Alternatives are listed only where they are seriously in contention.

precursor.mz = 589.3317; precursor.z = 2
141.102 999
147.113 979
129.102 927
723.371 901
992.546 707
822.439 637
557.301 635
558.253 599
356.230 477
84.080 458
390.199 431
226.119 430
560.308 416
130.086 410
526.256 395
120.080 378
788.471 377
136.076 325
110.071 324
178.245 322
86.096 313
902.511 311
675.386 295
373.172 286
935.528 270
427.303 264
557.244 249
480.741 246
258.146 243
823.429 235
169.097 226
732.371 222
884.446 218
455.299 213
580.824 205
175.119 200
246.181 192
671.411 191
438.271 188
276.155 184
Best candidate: (cam)-KGIVYGINEK
Reliability: 50%
Alternative assignments: K(cam)GIVYGINEK (40%)
The peaks do not settle the modification site.
Neutral mass: 1176.649 Da
Peak labels (best match):
mz,ion
147.11,y1
129.10,y1-H2O
723.37,y6
992.55,y9
822.44,y7
356.23,b3
84.08,imm K-NH3
390.20,y3
226.12,b2-NH3
560.31,y5
130.09,y1-NH3
788.47,b7
136.08,imm Y
86.10,imm L/I
902.51,b8
675.39,b6
373.17,y3-NH3
935.53,y8
427.30,a4
258.15,y2-H2O
455.30,b4
580.82,parent-NH3++
438.27,b4-NH3
276.16,y2

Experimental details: Organism of origin: Prevotella intermedia ATCC 25611 = DSM 20706. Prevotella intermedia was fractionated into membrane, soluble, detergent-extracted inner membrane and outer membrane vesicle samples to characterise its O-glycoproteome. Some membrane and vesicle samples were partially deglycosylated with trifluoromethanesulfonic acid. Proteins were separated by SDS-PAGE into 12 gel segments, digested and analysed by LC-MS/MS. Experimental condition: strain: ATCC 25611. Enzyme: trypsin. These spectra were measured on Orbitrap Fusion Lumos.